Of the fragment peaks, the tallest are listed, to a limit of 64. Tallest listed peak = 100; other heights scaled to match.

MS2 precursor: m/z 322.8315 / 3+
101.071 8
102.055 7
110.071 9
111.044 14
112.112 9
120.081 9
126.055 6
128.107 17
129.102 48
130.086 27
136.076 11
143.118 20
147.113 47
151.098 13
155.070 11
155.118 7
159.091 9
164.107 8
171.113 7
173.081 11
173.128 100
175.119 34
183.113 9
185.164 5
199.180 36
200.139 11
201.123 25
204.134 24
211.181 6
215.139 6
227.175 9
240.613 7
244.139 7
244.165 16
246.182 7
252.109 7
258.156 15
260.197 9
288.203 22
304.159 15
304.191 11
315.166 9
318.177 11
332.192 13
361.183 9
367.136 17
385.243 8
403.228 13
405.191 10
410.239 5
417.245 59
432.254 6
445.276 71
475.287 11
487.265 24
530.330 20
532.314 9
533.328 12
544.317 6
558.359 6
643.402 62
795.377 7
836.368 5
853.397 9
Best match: LNHDPGWK
Posterior probability: 90%
Modifications: none
Chemical formula: C44H63N13O12
Calculated mass: 965.4719 Da
Peak annotations: 129.102 is y1-H2O, 147.113 is y1, 130.086 is y1-NH3, 487.265 is y4, 200.139 is a2, 159.091 is immonium W, 853.397 is y7, 110.071 is immonium H, 244.139 is y4 2+, 240.613 is b4 2+, 836.368 is y7-NH3

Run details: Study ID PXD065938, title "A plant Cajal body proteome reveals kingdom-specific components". The sample material stems from Nicotiana benthamiana. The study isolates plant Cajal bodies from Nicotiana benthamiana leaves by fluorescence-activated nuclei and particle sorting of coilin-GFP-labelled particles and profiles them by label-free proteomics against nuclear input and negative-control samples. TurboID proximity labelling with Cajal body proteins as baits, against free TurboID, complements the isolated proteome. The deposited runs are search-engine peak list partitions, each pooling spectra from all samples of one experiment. enzyme=trypsin. Multiply charged fragments may be listed at their singly charged m/z, since the data were charge-deconvoluted.